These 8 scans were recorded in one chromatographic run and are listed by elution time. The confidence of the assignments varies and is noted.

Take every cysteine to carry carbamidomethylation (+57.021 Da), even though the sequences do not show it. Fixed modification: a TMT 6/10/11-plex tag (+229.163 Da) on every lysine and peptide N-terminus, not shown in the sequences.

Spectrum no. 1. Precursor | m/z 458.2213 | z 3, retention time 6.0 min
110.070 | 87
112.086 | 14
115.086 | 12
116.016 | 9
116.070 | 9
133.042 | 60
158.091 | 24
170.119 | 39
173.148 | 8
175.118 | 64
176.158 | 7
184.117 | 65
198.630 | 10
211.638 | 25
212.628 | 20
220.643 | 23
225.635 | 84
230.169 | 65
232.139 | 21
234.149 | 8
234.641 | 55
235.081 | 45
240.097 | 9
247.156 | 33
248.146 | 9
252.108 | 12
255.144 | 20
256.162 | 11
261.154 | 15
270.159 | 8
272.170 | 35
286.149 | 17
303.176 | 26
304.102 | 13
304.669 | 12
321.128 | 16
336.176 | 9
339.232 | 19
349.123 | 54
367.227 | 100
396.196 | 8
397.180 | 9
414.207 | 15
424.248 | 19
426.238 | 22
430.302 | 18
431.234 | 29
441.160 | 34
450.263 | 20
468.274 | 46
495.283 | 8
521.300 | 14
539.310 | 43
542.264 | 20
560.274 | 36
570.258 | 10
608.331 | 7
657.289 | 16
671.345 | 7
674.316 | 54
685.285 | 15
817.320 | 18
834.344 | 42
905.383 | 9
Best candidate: HTACNEQQR (99%)
Fragment assignments: 367.227 is b1 | 110.070 is Imm-H | 225.635 is b2-H2O++ | 184.117 is b1++ | 230.169 is cleaved tag | 175.118 is y1 | 133.042 is Imm-C(cam) | 234.641 is b2++ | 674.316 is y5 | 468.274 is b2 | 539.310 is b3 | 834.344 is y6 | 560.274 is y4 | 431.234 is y3 | 303.176 is y2 | 158.091 is y1-NH3 | 542.264 is y4-H2O | 450.263 is b2-H2O | 339.232 is a1 | 817.320 is y6-NH3 | 286.149 is y2-NH3 | 657.289 is y5-NH3 | 261.154 is b3-H2O++ | 414.207 is y3-NH3 | 112.086 is Imm-R-NH3 | 521.300 is b3-H2O | 905.383 is y7 | 270.159 is b3++

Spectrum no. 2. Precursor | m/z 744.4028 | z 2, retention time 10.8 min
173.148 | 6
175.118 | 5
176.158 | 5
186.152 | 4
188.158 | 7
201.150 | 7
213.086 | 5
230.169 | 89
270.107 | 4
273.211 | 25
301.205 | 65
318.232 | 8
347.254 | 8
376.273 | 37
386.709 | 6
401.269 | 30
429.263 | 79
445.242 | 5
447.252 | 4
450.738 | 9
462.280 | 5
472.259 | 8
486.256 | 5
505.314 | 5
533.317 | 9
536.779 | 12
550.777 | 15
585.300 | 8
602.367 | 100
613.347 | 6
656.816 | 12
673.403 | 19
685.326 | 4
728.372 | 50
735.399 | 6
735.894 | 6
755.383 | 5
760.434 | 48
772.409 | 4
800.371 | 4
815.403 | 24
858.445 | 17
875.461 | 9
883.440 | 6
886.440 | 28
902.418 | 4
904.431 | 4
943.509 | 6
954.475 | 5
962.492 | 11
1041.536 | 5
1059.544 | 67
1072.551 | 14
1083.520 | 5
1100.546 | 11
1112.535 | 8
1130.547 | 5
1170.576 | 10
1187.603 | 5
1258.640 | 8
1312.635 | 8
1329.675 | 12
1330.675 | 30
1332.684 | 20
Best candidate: AQPSDSAPEK (99%)
Fragment assignments: 602.367 is y3 | 230.169 is cleaved tag | 429.263 is b2 | 1059.544 is y8 | 301.205 is b1 | 728.372 is b5 | 760.434 is y5 | 376.273 is y1 | 401.269 is a2 | 886.440 is b7 | 273.211 is a1 | 815.403 is b6 | 673.403 is y4 | 858.445 is a7 | 962.492 is y7 | 1170.576 is y9-NH3 | 875.461 is y6 | 585.300 is y9-H2O++ | 1112.535 is b9 | 735.894 is prec-NH3++ | 735.399 is prec-H2O++ | 613.347 is b4 | 1041.536 is y8-H2O | 505.314 is y2 | 1187.603 is y9

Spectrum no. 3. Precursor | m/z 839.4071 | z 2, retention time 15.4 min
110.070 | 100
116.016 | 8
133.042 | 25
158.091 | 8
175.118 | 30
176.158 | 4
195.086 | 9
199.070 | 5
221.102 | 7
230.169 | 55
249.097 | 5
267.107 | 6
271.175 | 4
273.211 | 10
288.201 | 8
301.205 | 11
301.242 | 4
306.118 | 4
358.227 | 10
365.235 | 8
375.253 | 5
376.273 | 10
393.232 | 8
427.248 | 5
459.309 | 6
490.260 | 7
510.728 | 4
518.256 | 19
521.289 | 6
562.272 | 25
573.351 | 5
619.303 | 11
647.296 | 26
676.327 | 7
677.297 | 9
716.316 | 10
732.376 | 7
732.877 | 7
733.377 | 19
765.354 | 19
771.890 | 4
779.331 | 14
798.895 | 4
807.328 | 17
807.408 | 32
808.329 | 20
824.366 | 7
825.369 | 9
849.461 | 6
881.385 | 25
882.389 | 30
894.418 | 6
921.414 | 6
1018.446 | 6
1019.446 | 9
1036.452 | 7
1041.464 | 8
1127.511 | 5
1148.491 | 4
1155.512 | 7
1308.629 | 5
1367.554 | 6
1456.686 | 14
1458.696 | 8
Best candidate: YQEDFENM[+15.9949]K (90%)
Fragment assignments: 230.169 is cleaved tag | 807.408 is prec-CH4SO++ | 765.354 is b4 | 376.273 is y1 | 393.232 is b1 | 1041.464 is b6 | 365.235 is a1 | 1155.512 is b7 | 521.289 is b2 | 849.461 is y5-CH4SO | 459.309 is y2-CH4SO | 894.418 is b5-H2O | 1127.511 is a7 | 573.351 is y3-CH4SO
Likely co-fragmented peptide: AGCECLNESDEHGFDNCLR/3 at m/z 838.02, with 175.118 is y1 | 288.201 is y2 | 358.227 is b2 | 518.256 is b3 | 562.272 is y4 | 647.296 is b4 | 677.297 is y5 | 807.328 is b5 | 824.366 is y6 | 881.385 is y7 | 1018.446 is y8

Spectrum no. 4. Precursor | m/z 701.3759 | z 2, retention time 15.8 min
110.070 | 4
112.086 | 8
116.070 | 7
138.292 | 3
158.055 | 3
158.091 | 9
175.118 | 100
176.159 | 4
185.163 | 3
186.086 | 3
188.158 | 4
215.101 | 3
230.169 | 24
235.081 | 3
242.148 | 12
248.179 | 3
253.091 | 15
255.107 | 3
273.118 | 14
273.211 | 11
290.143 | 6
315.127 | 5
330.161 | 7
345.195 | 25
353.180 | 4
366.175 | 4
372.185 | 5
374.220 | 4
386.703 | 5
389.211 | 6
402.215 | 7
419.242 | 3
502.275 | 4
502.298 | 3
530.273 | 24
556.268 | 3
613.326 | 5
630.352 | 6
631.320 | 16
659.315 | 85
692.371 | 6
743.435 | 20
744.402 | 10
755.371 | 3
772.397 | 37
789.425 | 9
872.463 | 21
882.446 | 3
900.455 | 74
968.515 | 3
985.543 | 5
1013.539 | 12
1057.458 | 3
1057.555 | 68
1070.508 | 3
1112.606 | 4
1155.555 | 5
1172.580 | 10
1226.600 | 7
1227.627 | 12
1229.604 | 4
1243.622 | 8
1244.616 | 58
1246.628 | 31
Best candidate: DGQELQIVDR (99%)
Fragment assignments: 175.118 is y1 | 659.315 is b4 | 900.455 is b6 | 1057.555 is y9 | 772.397 is b5 | 345.195 is b1 | 230.169 is cleaved tag | 530.273 is b3 | 872.463 is a6 | 743.435 is y6 | 631.320 is a4 | 273.118 is y2-NH3 | 1227.627 is b9 | 1013.539 is b7 | 242.148 is int. LQ | 744.402 is a5 | 158.091 is y1-NH3 | 112.086 is Imm-R-NH3 | 402.215 is b2 | 630.352 is y5 | 692.371 is prec-H2O++ | 290.143 is y2 | 389.211 is y3 | 985.543 is a7 | 372.185 is y3-NH3 | 315.127 is int. GQE | 613.326 is y5-NH3 | 502.275 is a3 | 374.220 is a2 | 1112.606 is b8 | 882.446 is b6-H2O | 502.298 is y4 | 755.371 is b5-NH3 | 215.101 is int. VD | 186.086 is int. GQ

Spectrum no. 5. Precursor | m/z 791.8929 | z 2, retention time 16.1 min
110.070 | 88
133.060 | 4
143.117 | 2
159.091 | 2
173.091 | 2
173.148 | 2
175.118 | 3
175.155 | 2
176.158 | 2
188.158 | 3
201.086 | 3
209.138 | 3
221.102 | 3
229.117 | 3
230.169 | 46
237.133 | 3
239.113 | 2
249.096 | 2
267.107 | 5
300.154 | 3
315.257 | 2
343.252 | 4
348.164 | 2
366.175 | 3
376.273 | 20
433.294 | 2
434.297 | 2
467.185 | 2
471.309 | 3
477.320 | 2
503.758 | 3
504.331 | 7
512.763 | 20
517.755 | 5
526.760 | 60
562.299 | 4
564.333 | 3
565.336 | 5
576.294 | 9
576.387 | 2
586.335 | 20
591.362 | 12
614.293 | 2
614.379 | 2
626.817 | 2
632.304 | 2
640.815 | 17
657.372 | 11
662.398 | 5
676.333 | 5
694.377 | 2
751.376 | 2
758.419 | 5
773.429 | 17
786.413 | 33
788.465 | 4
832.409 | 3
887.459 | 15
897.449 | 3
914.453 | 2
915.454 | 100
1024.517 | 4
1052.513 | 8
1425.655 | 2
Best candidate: SAFTDTAEENIR (90%)
Fragment assignments: 230.169 is cleaved tag | 1052.513 is b8 | 1024.517 is a8 | 175.118 is y1 | 832.409 is y7 | 751.376 is b5

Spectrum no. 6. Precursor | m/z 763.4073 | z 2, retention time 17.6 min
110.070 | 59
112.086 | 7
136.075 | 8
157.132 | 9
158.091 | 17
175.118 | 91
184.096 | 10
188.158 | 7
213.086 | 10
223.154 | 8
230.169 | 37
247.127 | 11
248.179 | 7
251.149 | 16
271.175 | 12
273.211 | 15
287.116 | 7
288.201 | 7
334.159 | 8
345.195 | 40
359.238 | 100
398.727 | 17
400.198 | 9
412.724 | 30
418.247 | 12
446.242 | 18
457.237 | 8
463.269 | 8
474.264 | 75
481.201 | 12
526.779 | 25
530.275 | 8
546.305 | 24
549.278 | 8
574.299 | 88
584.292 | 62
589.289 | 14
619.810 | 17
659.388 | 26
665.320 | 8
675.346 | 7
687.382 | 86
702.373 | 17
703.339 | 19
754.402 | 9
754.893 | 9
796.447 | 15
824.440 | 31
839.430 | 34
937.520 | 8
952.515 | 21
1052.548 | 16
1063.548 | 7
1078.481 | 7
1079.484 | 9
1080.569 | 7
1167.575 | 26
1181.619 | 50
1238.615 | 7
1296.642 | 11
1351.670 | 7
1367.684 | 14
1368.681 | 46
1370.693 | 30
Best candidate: DTQLHLDDALR (35%); or DTQIHLDDALR (30%); or DTQLHLDDAIR (30%)
Fragment assignments for the leading candidate: 359.238 is y3 | 175.118 is y1 | 574.299 is b3 | 687.382 is b4 | 474.264 is y4 | 584.292 is b8++ | 110.070 is Imm-H | 1181.619 is y10 | 345.195 is b1 | 230.169 is cleaved tag | 839.430 is y7 | 824.440 is b5 | 412.724 is b5++ | 1167.575 is b8 | 659.388 is a4 | 526.779 is b7++ | 546.305 is a3 | 952.515 is y8 | 446.242 is b2 | 702.373 is y6 | 158.091 is y1-NH3 | 619.810 is b9++ | 1052.548 is b7 | 251.149 is int. LH | 796.447 is a5 | 589.289 is y5 | 481.201 is int. HLDD | 271.175 is y2-NH3 | 418.247 is a2 | 754.402 is prec-H2O++ | 754.893 is prec-NH3++ | 223.154 is int. LH-CO | 457.237 is y4-NH3 | 937.520 is b6 | 1080.569 is y9 | 112.086 is Imm-R-NH3 | 1063.548 is y9-NH3 | 288.201 is y2 | 1238.615 is b9

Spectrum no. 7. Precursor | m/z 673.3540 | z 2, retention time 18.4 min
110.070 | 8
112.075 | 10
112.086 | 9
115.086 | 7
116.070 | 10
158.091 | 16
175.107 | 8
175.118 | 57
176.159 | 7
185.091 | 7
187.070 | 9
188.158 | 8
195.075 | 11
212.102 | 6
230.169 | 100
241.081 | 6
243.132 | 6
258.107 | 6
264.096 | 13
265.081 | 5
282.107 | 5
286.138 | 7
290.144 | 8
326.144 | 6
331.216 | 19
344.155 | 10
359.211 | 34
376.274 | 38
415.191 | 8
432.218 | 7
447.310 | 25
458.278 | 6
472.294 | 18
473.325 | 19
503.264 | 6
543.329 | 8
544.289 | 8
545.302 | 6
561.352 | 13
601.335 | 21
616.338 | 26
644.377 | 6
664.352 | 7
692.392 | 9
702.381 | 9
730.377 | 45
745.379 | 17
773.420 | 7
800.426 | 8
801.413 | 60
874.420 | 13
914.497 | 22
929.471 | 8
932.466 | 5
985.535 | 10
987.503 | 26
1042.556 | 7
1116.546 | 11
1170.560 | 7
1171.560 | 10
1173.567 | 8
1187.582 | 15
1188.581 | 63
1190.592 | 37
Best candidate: ELEEALAGER (99%)
Fragment assignments: 230.169 is cleaved tag | 801.413 is b5 | 175.118 is y1 | 730.377 is b4 | 359.211 is b1 | 987.503 is y9 | 616.338 is y6 | 914.497 is b6 | 601.335 is b3 | 331.216 is a1 | 472.294 is b2 | 745.379 is y7 | 158.091 is y1-NH3 | 874.420 is y8 | 344.155 is y3-NH3 | 985.535 is b7 | 187.070 is int. GE | 112.086 is Imm-R-NH3 | 702.381 is a4 | 415.191 is y4-NH3 | 773.420 is a5 | 664.352 is prec-H2O++ | 432.218 is y4 | 1042.556 is b8 | 545.302 is y5 | 258.107 is int. AGE | 243.132 is int. LE

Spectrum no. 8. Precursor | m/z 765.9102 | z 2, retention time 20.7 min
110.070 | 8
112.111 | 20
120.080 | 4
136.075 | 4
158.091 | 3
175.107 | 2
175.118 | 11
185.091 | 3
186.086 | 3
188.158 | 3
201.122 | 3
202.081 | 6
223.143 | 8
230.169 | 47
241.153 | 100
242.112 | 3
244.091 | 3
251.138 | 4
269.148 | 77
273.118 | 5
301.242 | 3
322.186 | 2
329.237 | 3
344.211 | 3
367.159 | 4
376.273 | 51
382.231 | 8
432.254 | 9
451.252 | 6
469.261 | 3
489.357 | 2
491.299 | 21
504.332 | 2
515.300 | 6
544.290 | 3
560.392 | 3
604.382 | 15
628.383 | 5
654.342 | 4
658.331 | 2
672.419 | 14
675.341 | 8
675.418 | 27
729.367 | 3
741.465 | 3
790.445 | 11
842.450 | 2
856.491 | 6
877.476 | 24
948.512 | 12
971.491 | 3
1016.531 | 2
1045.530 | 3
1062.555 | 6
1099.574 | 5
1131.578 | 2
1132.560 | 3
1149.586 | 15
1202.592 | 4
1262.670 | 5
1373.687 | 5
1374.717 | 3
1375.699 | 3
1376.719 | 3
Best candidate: VGELLDQDAVSR (90%)
Fragment assignments: 230.169 is cleaved tag | 175.118 is y1 | 432.254 is y4 | 675.341 is y6 | 856.491 is b6 | 515.300 is b3 | 628.383 is b4 | 1099.574 is b8 | 1202.592 is y11 | 301.242 is a1 | 741.465 is b5 | 158.091 is y1-NH3 | 329.237 is b1 | 1016.531 is y9

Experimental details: The proteins had been digested by trypsin. The experiment used HCD for fragmentation.